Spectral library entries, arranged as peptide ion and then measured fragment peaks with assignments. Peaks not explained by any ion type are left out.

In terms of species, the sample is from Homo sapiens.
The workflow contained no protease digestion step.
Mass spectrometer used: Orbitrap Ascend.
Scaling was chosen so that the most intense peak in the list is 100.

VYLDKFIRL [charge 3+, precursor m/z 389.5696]
m/z=120.081 | intensity=5 | label=imm. F
m/z=136.076 | intensity=67 | label=imm. Y
m/z=201.124 | intensity=2 | label=LD-CO internal
m/z=229.119 | intensity=2 | label=LD internal
m/z=235.144 | intensity=22 | label=a2
m/z=244.129 | intensity=6 | label=DK internal
m/z=249.160 | intensity=29 | label=YL-CO internal
m/z=263.139 | intensity=2 | label=b2
m/z=271.177 | intensity=3 | label=y2-NH3
m/z=277.155 | intensity=4 | label=YL internal
m/z=288.203 | intensity=8 | label=y2
m/z=392.181 | intensity=2 | label=YLD internal
m/z=401.287 | intensity=16 | label=y3
m/z=504.283 | intensity=2 | label=LDKF internal
m/z=545.357 | intensity=1 | label=KFIR internal
m/z=548.356 | intensity=50 | label=y4
m/z=659.426 | intensity=9 | label=y5-NH3
m/z=676.451 | intensity=55 | label=y5
m/z=773.469 | intensity=7 | label=y6-H2O
m/z=774.454 | intensity=6 | label=y6-NH3
m/z=791.478 | intensity=100 | label=y6
m/z=886.554 | intensity=6 | label=y7-H2O
m/z=904.563 | intensity=37 | label=y7
m/z=1049.607 | intensity=2 | label=y8-H2O
m/z=1067.625 | intensity=37 | label=y8
Probability correct: 99%

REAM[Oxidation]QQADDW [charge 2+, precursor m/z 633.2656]
m/z=159.092 | intensity=23 | label=imm. W
m/z=205.097 | intensity=29 | label=y1
m/z=316.645 | intensity=7 | label=b5++
m/z=320.125 | intensity=33 | label=y2
m/z=357.188 | intensity=7 | label=b3
m/z=380.674 | intensity=8 | label=b6++
m/z=504.224 | intensity=23 | label=b4
m/z=696.344 | intensity=7 | label=b6-CH4SO
m/z=760.338 | intensity=39 | label=b6
m/z=831.380 | intensity=37 | label=b7
m/z=882.411 | intensity=31 | label=b8-CH4SO
m/z=946.408 | intensity=43 | label=b8
m/z=997.434 | intensity=44 | label=b9-CH4SO
m/z=1044.412 | intensity=14 | label=b9-NH3
m/z=1061.434 | intensity=100 | label=b9
Probability correct: 99%